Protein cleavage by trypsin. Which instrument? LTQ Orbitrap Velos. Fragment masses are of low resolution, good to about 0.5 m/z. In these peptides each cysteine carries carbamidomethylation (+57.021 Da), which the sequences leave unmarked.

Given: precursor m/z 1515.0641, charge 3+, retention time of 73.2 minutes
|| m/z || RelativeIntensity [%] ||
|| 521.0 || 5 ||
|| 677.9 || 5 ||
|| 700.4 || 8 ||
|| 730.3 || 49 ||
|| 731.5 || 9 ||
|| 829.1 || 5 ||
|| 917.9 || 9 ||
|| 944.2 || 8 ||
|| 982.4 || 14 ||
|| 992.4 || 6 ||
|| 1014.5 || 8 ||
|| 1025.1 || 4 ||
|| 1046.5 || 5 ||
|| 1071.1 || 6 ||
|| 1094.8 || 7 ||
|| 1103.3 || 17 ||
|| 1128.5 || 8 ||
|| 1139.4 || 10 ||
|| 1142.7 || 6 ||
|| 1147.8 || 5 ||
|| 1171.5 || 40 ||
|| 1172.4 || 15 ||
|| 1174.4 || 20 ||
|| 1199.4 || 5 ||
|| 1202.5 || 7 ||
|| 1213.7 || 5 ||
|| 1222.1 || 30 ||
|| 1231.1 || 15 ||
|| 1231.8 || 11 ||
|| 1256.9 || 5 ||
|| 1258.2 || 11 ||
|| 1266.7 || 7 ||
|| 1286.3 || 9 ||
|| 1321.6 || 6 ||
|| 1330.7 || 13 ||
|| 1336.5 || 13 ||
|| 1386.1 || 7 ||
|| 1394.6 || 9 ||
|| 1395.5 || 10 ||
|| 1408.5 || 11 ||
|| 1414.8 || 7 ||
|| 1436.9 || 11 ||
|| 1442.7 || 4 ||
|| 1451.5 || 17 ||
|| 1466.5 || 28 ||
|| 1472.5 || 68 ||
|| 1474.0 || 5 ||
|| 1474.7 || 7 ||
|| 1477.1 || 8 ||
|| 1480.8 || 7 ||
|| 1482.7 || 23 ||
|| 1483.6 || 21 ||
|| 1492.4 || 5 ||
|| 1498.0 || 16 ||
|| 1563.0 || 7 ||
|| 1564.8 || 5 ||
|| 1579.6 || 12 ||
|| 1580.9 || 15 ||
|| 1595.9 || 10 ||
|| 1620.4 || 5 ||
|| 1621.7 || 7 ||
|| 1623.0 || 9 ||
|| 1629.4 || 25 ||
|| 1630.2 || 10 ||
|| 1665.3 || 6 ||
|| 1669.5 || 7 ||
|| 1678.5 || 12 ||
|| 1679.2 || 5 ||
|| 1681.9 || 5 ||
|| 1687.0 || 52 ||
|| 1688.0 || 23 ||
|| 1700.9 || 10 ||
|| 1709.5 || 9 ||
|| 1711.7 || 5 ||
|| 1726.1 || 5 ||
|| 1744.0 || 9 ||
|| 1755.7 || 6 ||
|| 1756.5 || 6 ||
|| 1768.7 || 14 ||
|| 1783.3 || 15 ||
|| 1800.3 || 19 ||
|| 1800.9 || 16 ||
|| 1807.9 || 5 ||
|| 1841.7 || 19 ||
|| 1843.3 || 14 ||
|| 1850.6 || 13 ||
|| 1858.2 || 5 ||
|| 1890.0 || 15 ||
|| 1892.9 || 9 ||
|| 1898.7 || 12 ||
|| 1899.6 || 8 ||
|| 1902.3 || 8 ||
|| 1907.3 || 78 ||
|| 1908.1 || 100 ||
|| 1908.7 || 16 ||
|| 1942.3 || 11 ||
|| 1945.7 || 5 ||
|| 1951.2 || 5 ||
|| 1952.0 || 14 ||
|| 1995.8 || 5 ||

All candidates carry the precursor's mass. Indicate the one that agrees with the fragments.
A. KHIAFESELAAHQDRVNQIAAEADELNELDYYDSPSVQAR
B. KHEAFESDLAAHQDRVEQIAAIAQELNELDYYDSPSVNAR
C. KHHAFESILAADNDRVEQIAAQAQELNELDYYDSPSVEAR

B, sequence KHEAFESDLAAHQDRVEQIAAIAQELNELDYYDSPSVNAR.

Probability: 98%
Ions assigned:
ion	m/z
b33++	1907.3
y39+++	1472.5
b30++	1687.0
y7	730.3
y10	1171.5
b22-H2O++ or b22-NH3++	1222.1
b29++	1629.4
y26++	1482.7
b21++	1174.4
y32++	1800.3
b19++	1103.3
b26++	1451.5
y10 isotope	1172.4
b31++	1768.7
b17++	982.4
b12	1336.5
b14	1579.6
y30+++	1139.4
b25++	1394.6
y31++	1744.0
b16++	917.9
y12++	700.4
b10	1128.5
y15	1755.7
y17-NH3	1995.8
b29-H2O++	1620.4
b34++	1951.2
b18++	1046.5
y33++	1858.2